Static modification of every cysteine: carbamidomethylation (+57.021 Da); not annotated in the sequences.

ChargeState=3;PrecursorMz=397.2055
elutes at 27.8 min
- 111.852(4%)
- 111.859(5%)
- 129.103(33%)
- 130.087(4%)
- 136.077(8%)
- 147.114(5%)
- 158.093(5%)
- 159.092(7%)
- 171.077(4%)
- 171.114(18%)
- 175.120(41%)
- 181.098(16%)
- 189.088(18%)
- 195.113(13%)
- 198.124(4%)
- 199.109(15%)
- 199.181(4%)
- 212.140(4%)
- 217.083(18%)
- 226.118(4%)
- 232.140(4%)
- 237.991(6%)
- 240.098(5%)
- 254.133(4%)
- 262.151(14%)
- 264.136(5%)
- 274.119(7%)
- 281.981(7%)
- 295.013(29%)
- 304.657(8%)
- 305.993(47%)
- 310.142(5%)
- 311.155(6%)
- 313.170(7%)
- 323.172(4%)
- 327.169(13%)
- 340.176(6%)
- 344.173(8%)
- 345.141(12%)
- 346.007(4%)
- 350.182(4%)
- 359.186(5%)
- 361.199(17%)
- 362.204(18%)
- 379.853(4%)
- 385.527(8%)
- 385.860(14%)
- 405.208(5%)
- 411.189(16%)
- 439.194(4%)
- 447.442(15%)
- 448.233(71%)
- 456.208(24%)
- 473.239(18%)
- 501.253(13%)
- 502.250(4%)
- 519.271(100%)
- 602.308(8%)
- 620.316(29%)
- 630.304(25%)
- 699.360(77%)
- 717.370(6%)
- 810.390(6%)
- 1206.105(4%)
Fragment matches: 158.093 -> y1-NH3 | 159.092 -> Imm-W | 175.120 -> y1 | 189.088 -> internal SE-CO | 198.124 -> b2-H2O | 199.109 -> b2-NH3 | 217.083 -> internal SE | 226.118 -> internal QP | 274.119 -> internal SW | 327.169 -> b3-H2O | 344.173 -> y2-NH3 | 345.141 -> internal SEQ | 350.182 -> y6-H2O++ | 359.186 -> y6++ | 361.199 -> y2 | 448.233 -> y3 | 456.208 -> b4-NH3 | 473.239 -> b4 | 501.253 -> y4-H2O | 502.250 -> y4-NH3 | 519.271 -> y4 | 602.308 -> y5-H2O | 620.316 -> y5 | 699.360 -> y6-H2O | 717.370 -> y6
Candidate peptides:
- KSEQPTASWR: near certain, 99%
Mods: none
Formula: C51H80N16O17
Calculated mass: 1188.5887 Da
Error: +5.0 ppm
Protein match: B-cell differentiation antigen CD72 (CD72, P21854)
Location: 66-75
Organism: Homo sapiens
Order not fixed by the main ion series: K1-Q4

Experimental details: The sample under study is from Homo sapiens. Fragmentation by HCD.